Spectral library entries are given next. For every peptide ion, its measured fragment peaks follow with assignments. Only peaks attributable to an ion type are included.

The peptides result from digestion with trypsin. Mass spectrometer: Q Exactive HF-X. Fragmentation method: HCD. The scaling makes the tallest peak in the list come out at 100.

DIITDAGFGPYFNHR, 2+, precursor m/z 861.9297
120.082	13	immonium F
136.077	30	immonium Y
175.122	27	y1
187.147	7	int. IT-CO
197.132	7	int. IT-H2O
199.184	6	int. II-CO
201.126	76	a2
215.142	25	int. IT
227.179	7	int. II
229.121	100	b2
288.123	6	int. TDA
312.184	10	y2
330.171	17	int. ITD
342.207	37	b3
345.146	7	int. TDAG
425.247	8	b4-H2O
426.228	18	y3
443.256	16	b4
445.724	9	y7++
540.272	11	b5-H2O
547.769	6	y9++
558.285	9	b5
573.298	12	y4
583.289	12	y10++
629.320	8	b6
640.798	8	y11++
686.342	12	b7
691.327	22	y12++
747.870	18	y13++
833.416	41	b8
853.421	8	precursor-NH3++
890.438	83	b9
1037.508	29	y8
1094.531	68	y9
1165.570	38	y10
1280.601	31	y11
1381.647	46	y12
1494.721	6	y13
ID confidence: 99%

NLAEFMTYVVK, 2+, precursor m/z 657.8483
104.055	8	immonium M
120.083	5	immonium F
129.104	3	y1-H2O
130.088	3	y1-NH3
147.115	7	y1
185.131	3	int. LA
200.142	100	a2
201.090	4	int. AE
211.111	5	b2-NH3
228.137	50	b2
246.185	7	y2
281.164	3	b3-H2O
282.148	5	b3-NH3
299.176	19	b3
345.255	7	y3
348.159	3	int. AEF
364.193	3	int. TYV
428.216	3	b4
495.236	3	int. MTYV
508.319	7	y4
609.369	8	y5
740.411	11	y6
887.482	20	y7
998.513	3	y8-H2O
1016.526	21	y8
1087.564	39	y9
ID confidence: 99%